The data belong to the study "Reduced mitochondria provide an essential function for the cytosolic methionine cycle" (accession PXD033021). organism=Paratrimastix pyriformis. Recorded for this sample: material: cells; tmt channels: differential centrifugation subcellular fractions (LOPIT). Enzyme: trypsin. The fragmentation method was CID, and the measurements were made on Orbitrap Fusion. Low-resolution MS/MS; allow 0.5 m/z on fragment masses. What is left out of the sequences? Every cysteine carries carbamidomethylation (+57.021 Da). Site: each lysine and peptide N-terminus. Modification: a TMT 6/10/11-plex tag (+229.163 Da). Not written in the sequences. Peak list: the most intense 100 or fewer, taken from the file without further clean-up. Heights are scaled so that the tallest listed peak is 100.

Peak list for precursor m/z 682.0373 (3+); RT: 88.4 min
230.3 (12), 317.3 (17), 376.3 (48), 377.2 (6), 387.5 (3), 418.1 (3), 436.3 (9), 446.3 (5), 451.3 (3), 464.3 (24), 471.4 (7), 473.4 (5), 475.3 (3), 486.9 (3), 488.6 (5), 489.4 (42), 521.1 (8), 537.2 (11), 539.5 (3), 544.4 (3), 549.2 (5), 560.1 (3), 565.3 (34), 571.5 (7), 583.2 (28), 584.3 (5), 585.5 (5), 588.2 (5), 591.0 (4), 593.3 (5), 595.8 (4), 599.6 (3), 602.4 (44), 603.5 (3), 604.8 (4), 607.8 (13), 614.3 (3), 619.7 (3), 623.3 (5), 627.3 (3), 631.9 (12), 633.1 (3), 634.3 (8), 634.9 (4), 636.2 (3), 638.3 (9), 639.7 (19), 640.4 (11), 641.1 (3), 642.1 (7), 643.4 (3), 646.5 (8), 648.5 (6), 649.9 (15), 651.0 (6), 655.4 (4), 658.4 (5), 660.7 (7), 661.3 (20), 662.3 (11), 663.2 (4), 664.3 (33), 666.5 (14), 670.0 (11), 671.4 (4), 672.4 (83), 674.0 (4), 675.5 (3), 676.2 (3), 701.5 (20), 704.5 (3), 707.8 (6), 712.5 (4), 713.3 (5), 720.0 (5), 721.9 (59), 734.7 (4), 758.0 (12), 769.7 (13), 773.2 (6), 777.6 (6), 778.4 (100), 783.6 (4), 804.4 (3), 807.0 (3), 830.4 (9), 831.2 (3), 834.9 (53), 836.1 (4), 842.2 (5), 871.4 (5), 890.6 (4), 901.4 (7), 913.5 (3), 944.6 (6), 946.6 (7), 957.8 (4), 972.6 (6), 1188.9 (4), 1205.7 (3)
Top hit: SDPDEQANQEVILK
Match probability: 0.99
Mods: only the fixed ones
Elemental formula: C82[13C]8H148N20[15N]2O31
Calculated monoisotopic mass: 2043.0890 Da
Cleavages seen: 9 of 13
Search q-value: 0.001
Protein: MINDY deubiquitinase domain-containing protein (PAPYR_12603, A0ABQ8U632)
Residues: 98-111
Precursor neutral mass: 2043.090 Da
Residues the ladder does not order: P3-Q6, N8-Q9
Identified fragments:
376.3 y1
489.4 y2
602.4 y3
701.5 y4
537.2 y7^2+
807.0 y12^2+
317.3 b1
901.4 b6
607.8 b9^2+
672.4 b10^2+
721.9 b11^2+
778.4 b12^2+
834.9 b13^2+
471.4 y2-H2O
377.2 y1 13C
603.5 y3 13C